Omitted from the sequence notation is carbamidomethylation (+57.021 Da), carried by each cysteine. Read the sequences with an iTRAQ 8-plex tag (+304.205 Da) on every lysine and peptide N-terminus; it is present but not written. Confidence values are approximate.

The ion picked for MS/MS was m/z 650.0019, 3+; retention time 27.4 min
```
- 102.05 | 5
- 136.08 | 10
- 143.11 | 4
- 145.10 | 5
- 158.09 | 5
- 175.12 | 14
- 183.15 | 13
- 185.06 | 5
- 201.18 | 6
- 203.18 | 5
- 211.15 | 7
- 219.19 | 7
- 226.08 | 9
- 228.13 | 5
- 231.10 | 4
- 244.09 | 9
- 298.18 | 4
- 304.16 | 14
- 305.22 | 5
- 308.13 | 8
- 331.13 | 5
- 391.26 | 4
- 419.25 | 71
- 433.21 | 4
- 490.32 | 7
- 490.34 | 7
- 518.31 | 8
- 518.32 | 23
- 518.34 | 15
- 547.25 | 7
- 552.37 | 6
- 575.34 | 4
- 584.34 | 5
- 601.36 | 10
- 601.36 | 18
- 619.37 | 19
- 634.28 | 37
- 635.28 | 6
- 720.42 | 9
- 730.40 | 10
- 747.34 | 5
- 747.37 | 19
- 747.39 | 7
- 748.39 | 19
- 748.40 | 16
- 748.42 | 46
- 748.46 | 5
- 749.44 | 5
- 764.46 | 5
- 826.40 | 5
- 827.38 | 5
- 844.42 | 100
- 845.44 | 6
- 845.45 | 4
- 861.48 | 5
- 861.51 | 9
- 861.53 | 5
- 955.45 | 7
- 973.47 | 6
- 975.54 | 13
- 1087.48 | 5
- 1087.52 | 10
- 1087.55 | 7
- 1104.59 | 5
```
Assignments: 175.12: y1; 304.16: y2; 433.21: y3; 547.25: y4; 634.28: y5; 747.37: y6; 844.42: y7; 973.47: y8; 1087.52: y9; 419.25: b1; 518.32: b2; 619.37: b3; 748.42: b4; 861.51: b5; 975.54: b6; 1104.59: b7; 158.09: y1-NH3; 826.40: y7-H2O; 827.38: y7-NH3; 955.45: y8-H2O; 601.36: b3-H2O; 730.40: b4-H2O; 1087.55: b7-NH3; 391.26: a1; 490.34: a2; 211.15: int(PL); 226.08: int(NE-H2O); 228.13: int(LN); 231.10: int(TE); 244.09: int(NE); 298.18: int(PLS); 331.13: int(SNE); 305.22: cleaved tag
Candidates:
1. NVTELNEPLSNEER, high
Modifications: only the fixed ones
Calculated monoisotopic mass: 1946.9852 Da
Protein: 14-3-3 domain-containing protein (YWHAG, A0ABI7WEA2)
Protein's organism: Felis catus
Residues the ladder does not order: none

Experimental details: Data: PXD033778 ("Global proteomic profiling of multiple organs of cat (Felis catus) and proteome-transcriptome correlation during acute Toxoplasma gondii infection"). This one is from Felis catus. Conditions of this sample: time: 7 days post-infection. The peptides come from proteins digested with trypsin. Instrument used: TripleTOF 5600.